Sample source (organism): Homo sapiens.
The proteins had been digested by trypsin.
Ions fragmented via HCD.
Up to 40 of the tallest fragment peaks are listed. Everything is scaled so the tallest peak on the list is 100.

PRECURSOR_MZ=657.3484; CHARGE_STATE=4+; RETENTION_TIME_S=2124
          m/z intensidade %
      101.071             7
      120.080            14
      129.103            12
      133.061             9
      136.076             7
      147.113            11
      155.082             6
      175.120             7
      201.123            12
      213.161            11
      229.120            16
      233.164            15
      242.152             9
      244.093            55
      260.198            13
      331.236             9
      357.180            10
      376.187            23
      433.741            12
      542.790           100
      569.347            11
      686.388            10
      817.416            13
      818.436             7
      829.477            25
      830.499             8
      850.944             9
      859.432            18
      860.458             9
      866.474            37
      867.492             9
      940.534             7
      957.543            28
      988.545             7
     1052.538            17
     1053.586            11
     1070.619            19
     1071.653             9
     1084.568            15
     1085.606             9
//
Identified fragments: 147.113 y1 +K; 260.198 y2 +L; 331.236 y3 +A; 829.477 y7; 957.543 y8 +Q; 1070.619 y9 +L; 1084.568 b18^2; 129.103 y1-H2O; 1053.586 y9-NH3; 357.180 internal-DQL; 101.071 imm Q
Proposed peptide: (carb)-ATEKERVAQEKDQLQEQLQALK, strong
PTMs: carbamylation on the N-terminus | Elemental formula: C110H188N34O40 | Theoretical neutral mass: 2625.3722 Da | Precursor mass error: -2.9 ppm | Intensity explained: 25% | Bond coverage: 7 of 21 | From protein: Nuclear mitotic apparatus protein 1 (NUMA1, Q14980) | Protein positions: 687-708 | Organism: Homo sapiens | Neutral mass: 2625.364 Da